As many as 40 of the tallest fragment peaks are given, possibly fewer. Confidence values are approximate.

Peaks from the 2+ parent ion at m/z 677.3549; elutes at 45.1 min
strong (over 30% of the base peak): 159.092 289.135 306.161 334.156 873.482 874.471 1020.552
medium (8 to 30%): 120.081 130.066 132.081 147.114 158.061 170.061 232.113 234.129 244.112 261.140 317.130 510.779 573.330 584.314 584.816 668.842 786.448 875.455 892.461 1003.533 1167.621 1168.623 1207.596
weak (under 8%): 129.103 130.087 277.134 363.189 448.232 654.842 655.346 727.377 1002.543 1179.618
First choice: WFFSGRPLTDK (99%)
Mods: none | Molecular formula: C65H92N16O16 | Explained intensity: 64% | Cleavages seen: 7 of 10 | From protein: Ubiquitin domain-containing protein 2 (UBTD2, Q8WUN7) | Residues: 194-204 | Precursor neutral mass: 1352.695 Da
Peaks accounted for: 120.081 is immonium F | 129.103 is y1-H2O+ | 130.087 is y1-NH3+ | 147.114 is y1+ | 159.092 is immonium W | 306.161 is a2+ | 334.156 is b2+ | 363.189 is y3+ | 448.232 is FSGR internal | 510.779 is y9++ | 573.330 is y5+ | 584.314 is y10++ | 584.816 is y10++ iso1 | 668.842 is parent-NH3++ | 786.448 is y7+ | 873.482 is y8+ | 1002.543 is y9-H2O+ | 1003.533 is y9-NH3+ | 1020.552 is y9+ | 1167.621 is y10+ | 1168.623 is y10+ iso1 | 1207.596 is b10+

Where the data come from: Sample organism: Homo sapiens. The protein sample was treated with trypsin for digestion. Frag. method: HCD.